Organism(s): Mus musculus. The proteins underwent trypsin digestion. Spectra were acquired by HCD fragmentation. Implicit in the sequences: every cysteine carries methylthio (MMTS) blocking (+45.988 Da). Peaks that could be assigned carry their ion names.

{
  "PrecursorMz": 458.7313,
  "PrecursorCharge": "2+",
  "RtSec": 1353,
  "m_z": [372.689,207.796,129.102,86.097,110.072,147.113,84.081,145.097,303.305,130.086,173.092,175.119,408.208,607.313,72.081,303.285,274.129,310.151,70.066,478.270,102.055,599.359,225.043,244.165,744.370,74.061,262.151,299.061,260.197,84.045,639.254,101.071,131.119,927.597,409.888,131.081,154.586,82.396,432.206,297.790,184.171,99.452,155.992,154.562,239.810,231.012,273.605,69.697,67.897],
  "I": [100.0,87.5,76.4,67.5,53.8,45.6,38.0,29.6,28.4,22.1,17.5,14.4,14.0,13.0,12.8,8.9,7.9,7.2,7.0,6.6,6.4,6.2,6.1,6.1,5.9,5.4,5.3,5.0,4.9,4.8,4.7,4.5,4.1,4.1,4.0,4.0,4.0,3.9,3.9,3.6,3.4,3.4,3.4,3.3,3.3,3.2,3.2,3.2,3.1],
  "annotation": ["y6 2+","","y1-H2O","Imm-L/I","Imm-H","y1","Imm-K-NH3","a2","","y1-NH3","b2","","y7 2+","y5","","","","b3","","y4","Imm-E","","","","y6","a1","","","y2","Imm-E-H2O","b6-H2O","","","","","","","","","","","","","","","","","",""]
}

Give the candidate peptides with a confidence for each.
TAHEMSLK (99%)

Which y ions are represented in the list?
y1, y2, y4, y5, y6 and y7.

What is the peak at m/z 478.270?
m/z 478.270: y4, the last 4 residues (MSLK), charge 1+.

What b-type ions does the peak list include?
b2 and b3.